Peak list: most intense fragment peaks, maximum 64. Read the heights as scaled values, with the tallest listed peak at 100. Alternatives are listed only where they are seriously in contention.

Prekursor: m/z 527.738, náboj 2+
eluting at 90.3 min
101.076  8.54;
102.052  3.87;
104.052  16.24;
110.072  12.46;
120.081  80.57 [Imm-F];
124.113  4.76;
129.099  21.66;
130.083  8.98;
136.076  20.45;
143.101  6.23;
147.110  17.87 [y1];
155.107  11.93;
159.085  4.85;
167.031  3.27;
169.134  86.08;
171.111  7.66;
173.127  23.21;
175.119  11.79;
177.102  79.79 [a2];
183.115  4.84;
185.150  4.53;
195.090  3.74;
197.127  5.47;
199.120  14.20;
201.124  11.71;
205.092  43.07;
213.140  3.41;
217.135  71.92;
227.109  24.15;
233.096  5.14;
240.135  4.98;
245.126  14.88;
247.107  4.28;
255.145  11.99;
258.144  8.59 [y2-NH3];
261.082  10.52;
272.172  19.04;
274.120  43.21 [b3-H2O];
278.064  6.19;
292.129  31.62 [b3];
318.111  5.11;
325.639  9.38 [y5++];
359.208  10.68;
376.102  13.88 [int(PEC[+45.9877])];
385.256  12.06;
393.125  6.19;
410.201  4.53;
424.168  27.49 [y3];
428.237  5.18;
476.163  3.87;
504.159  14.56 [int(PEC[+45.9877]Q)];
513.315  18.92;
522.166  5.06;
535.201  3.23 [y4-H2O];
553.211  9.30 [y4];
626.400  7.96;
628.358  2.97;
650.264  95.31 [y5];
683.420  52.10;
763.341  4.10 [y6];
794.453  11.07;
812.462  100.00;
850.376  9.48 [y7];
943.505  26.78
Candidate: GFSIPEC[+45.9877]QK
Confidence in the match: 0.99
Theoretical neutral mass: 1053.4623 Da
Matched intensity: 36%
Bond coverage: 6 of 8
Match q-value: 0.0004
Protein: Citrate synthase, mitochondrial (CS, P23007)
Observed mass: 1053.461 Da
Residues whose order the peaks leave open: G1-F2, C7-Q8

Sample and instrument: The sample was obtained from Gallus gallus. Experimental condition: strain: specific-pathogen-free White Leghorn; material: spleen; time: 4 days post-infection. Protease for the digest: trypsin. Instrument used: Q Exactive.